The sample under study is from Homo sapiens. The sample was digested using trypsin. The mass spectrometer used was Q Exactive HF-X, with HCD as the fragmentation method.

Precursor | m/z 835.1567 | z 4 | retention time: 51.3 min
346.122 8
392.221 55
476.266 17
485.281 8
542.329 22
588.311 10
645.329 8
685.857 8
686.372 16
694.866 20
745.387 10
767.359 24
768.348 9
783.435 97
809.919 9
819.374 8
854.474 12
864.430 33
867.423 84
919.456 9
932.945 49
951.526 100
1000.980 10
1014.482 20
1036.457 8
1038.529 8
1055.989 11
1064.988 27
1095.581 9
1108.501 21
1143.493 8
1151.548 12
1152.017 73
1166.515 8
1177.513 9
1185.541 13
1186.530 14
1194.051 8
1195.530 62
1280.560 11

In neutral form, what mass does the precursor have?
The expression (m/z − 1.00728) × 4 evaluates to 3336.598 Da.

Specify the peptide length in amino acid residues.
32 amino acid residues.

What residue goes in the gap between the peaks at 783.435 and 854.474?
The gap amounts to 71.039; the matching residue is alanine (A) at residue mass 71.037.

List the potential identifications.
1. SRPEAVSHPLNTVTEDMYTNGSPAPGSPAQVK [0.99]

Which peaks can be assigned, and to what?
* 951.53 = y(10)
* 783.44 = y(8)
* 867.42 = b(16)²⁺
* 392.22 = y(8)²⁺
* 932.95 = b(17)²⁺
* 864.43 = b(8)
* 1064.99 = b(19)²⁺
* 767.36 = b(21)³⁺
* 542.33 = y(5)
* 1014.48 = b(18)²⁺
* 694.87 = b(13)²⁺
* 476.27 = y(10)²⁺
* 1185.54 = b(22)-NH3²⁺
* 854.47 = y(9)
* 1055.99 = b(19)-H2O²⁺
* 745.39 = b(14)²⁺
* 1095.58 = y(12)
* 809.92 = b(15)²⁺
* 1194.05 = b(22)²⁺
* 685.86 = b(13)-H2O²⁺
* 645.33 = b(12)²⁺
* 346.12 = int. TED

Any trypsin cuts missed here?
None present.

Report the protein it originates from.
55 kDa erythrocyte membrane protein (MPP1, Q00013), residues 31 to 62.

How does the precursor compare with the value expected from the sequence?
By calculation the m/z is 835.1584, which means an error of -2.0 ppm.

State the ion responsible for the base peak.
The ion y(10) gives the peak at m/z 951.526; it corresponds to the last 10 residues (PAPGSPAQVK), charge 1+.